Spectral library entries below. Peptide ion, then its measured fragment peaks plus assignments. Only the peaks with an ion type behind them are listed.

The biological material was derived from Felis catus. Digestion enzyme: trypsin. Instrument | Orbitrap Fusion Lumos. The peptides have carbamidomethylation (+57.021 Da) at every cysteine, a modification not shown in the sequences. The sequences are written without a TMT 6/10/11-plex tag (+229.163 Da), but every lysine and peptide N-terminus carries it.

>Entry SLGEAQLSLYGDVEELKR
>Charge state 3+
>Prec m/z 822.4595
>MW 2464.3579
      mass     height        Ion
--------------------------------
   101.071         12     imm(Q)
   136.075         21     imm(Y)
   175.118         26        y_1
   200.103         12     int AQ
   230.169        100 intact tag
   300.154         13    int LGE
   317.201         25        b_1
   323.233         23     y_3^2+
   387.755         25     y_4^2+
   430.285         18        b_2
   501.810         90     y_6^2+
   587.834         11     y_8^2+
   616.349         77        b_4
   645.462         12        y_3
   669.365         16     y_9^2+
   687.386         55        b_5
   725.910         12    y_10^2+
   769.423         28    y_11^2+
   774.502         10        y_4
   815.444         94        b_6
   825.963         11    y_12^2+
   903.547         21        y_5
   925.511         15    y_14^2+
   928.529         26        b_7
   997.549         22    b_8-H2O
  1002.610         32        y_6
  1015.558         29        b_8
  1018.542         19    y_16^2+
  1075.088         18    y_17^2+
  1110.628         11    b_9-H2O
  1117.639         13        y_7
  1128.636         14        b_9
  1157.627         13    y_8-NH3
  1174.657         49        y_8
  1337.721         46        y_9
  1463.753         14       b_12
  1537.843         27       y_11
  1650.936         10       y_12
END
P(correct): 99%

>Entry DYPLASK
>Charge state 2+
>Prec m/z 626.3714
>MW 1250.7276
      mass     height        Ion
--------------------------------
   136.076          4     imm(Y)
   230.169         71 intact tag
   345.196         99        b_1
   376.275         32        y_1
   463.306         39        y_2
   480.264         44        a_2
   508.259         61        b_2
   534.343         36        y_3
   605.312         10        b_3
   617.365         15 precursor-H2O^2+
   647.427         16        y_4
   690.400         10        a_4
   718.395         21        b_4
   726.469          4    y_5-H2O
   744.479        100        y_5
   789.432         26        b_5
   876.462         13        b_6
   907.542         50        y_6
END
P(correct): 99%

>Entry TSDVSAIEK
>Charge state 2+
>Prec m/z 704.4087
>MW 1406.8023
      mass     height        Ion
--------------------------------
   230.169        100 intact tag
   331.218         14        b_1
   376.275         66        y_1
   505.317         21        y_2
   533.275         43        b_3
   618.403         10        y_3
   632.341         11        b_4
   695.402         39 precursor-H2O^2+
   719.380          9        b_5
   776.470         19        y_5
   790.406         27        b_6
   875.541         22        y_6
   903.502         14        b_7
  1032.538         14        b_8
  1077.595         10        y_8
END
P(correct): 99%

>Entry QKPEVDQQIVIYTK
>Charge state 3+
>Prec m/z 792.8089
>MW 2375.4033
      mass     height        Ion
--------------------------------
   136.075          7     imm(Y)
   230.169         45 intact tag
   349.242          6 b_2-H2O^2+
   376.275         20        y_1
   471.292          8     b_4^2+
   477.323         25        y_2
   520.826         11     b_5^2+
   578.341         64     b_6^2+
   640.385         35        y_3
   642.370         30     b_7^2+
   706.399        100     b_8^2+
   753.469         34        y_4
   762.941         46     b_9^2+
   812.476         26    b_10^2+
   852.536         34        y_5
   965.621         14        y_6
  1155.674          9        b_6
END
P(correct): 99%

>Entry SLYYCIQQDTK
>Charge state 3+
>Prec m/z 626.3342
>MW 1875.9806
      mass     height        Ion
--------------------------------
   101.071          8     imm(Q)
   133.042         27 imm(C(cam))
   136.075         55     imm(Y)
   230.169         30 intact tag
   242.149          9     int IQ
   317.202          9        b_1
   351.701          9 y_4-H2O^2+
   376.275         32        y_1
   415.731         15 y_5-H2O^2+
   430.285         33        b_2
   477.322         61        y_2
   565.354         10        a_3
   574.338          5    y_3-H2O
   592.349         57        y_3
   593.349        100        b_3
   702.397          6    y_4-H2O
   703.382         16    y_4-NH3
   720.408         47        y_4
   728.417          9        a_4
   756.411         81        b_4
   830.454          4    y_5-H2O
   831.438         26    y_5-NH3
   848.465         21        y_5
   888.445         31        a_5
   916.441         84        b_5
   961.548          5        y_6
  1001.529          7        a_6
  1029.524         19        b_6
  1157.583          7        b_7
END
P(correct): 99%